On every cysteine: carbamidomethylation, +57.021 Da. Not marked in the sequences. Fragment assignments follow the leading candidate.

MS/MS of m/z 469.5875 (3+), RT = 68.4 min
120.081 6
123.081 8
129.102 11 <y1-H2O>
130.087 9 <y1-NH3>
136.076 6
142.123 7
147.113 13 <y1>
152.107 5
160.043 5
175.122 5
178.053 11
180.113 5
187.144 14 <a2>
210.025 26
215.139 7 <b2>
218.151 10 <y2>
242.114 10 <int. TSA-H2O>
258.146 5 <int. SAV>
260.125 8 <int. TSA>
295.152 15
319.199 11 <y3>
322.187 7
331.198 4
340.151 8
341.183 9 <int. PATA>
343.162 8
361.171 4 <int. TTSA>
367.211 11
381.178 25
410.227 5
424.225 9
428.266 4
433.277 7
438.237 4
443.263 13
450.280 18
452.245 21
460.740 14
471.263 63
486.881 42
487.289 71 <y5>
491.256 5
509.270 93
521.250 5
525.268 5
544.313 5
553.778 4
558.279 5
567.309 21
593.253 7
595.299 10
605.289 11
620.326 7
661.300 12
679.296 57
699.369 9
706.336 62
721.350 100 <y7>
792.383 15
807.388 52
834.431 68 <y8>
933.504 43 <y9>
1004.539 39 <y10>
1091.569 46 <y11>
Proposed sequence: LTTSAVLPDPATAK with a sodium ion in place of a proton (+21.982 Da); the site is not settled
Estimated confidence: 0.90
Protein match: Uncharacterized protein (CHLRE_05g241950v5, A8I528)
Location: 95-108
Observed mass: 1405.741 Da

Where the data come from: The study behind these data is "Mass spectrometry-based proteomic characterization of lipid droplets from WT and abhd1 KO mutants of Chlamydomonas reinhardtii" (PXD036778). Species: Chlamydomonas reinhardtii. Conditions of this sample: material: isolated lipid droplets; treatment: nitrogen starvation; genotype: abhd1-2 knockout. The sample was digested using trypsin. MS/MS acquired on Q Exactive HF.